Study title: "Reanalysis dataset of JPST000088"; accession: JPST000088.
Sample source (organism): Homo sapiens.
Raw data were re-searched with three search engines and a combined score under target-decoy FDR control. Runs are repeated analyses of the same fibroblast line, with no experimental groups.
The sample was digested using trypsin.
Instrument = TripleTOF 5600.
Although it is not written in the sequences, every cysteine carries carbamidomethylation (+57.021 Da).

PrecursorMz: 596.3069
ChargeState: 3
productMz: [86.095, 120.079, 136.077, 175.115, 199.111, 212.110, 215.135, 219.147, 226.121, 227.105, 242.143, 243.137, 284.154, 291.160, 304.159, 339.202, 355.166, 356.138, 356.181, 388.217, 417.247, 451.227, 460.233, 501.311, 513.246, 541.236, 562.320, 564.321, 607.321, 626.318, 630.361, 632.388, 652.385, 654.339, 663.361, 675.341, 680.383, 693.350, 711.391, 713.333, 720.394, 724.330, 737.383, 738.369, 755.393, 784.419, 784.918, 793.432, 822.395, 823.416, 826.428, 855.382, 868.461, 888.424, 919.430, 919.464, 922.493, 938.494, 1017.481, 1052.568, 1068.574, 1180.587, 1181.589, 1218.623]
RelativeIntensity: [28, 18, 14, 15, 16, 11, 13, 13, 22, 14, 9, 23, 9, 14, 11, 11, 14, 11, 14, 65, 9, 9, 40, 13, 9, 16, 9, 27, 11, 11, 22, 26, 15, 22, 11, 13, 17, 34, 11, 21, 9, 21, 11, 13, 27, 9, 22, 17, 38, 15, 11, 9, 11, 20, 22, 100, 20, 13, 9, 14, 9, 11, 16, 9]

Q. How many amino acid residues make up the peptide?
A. Residues: 14.

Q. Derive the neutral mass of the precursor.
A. M = (m/z − 1.00728) × 3 = 1785.899 Da.

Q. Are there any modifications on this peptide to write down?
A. The answer is no.

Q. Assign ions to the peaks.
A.
919.464: y7
460.233: y7^2
822.395: y6
693.350: y5
86.095: imm. L/I
564.321: y4
120.079: imm. F
675.341: y5-H2O
215.135: b2
738.369: y11^2
304.159: y2
868.461: b7
1218.623: y9
417.247: y3
451.227: y7-H2O^2

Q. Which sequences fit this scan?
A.
* LTPQEWLPEEFLER, firm, 99%

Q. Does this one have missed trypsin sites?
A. None present.